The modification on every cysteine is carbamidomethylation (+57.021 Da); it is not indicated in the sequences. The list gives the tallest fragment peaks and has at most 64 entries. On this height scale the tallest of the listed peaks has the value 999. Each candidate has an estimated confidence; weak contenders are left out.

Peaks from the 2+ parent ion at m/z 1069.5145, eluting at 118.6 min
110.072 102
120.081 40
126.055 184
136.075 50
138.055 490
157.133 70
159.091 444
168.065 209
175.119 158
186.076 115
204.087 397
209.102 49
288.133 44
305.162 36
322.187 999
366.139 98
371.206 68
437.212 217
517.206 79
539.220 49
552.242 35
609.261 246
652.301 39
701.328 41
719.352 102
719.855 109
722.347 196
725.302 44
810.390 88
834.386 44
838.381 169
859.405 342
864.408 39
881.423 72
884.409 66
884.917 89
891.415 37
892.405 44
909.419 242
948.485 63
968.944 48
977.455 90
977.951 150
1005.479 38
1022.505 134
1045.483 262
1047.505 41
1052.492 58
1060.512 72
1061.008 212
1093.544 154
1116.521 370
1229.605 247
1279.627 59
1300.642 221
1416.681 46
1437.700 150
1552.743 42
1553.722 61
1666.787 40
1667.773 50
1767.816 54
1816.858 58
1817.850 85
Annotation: 175.119 is y1, 322.187 is y2, 437.212 is y3, 552.242 is y4, 609.261 is y5, 722.347 is y6, 859.405 is y7, 1045.483 is y8, 1116.521 is y9, 1229.605 is y10, 1300.642 is y11, 1437.700 is y12, 719.352 is y12²⁺, 1552.743 is y13, 1767.816 is y15, 884.409 is y15²⁺, 977.455 is y16²⁺, 371.206 is b3, 701.328 is b6, 838.381 is b7, 909.419 is b8, 1022.505 is b9, 1093.544 is b10, 1279.627 is b11, 1416.681 is b12, 305.162 is y2-NH3, 968.944 is y16-NH3²⁺, 891.415 is b8-H2O, 1005.479 is b9-NH3, 157.133 is a2, 810.390 is a7, 881.423 is a8, 1060.512 is parent-H2O²⁺, 1061.008 is parent-NH3²⁺, 209.102 is int HA, 288.133 is int WT, 517.206 is int WTND, 110.072 is immonium H, 120.081 is immonium F, 159.091 is immonium W, 719.855 is y12²⁺ iso1, 884.917 is y15²⁺ iso1, 977.951 is y16²⁺ iso1
Peptide matches:
1. ALWTNDHALAWHLGDDFR: 99%
Modified residues: none; Mass error: +0.7 ppm; Explained intensity: 74%; Backbone bonds with an ion: 15 of 17; Organism: Mus musculus; Measured neutral mass: 2137.014 Da; Order taken from the database: A1-L2, T4-N5

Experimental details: The sample was taken from Mus musculus. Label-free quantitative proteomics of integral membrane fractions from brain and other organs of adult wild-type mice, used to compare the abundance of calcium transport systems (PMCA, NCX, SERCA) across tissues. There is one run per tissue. Sample details: genotype: wild type; material: kidney; extract: integral membrane fraction (carbonate-extracted); time: adult. The peptides come from proteins digested with trypsin.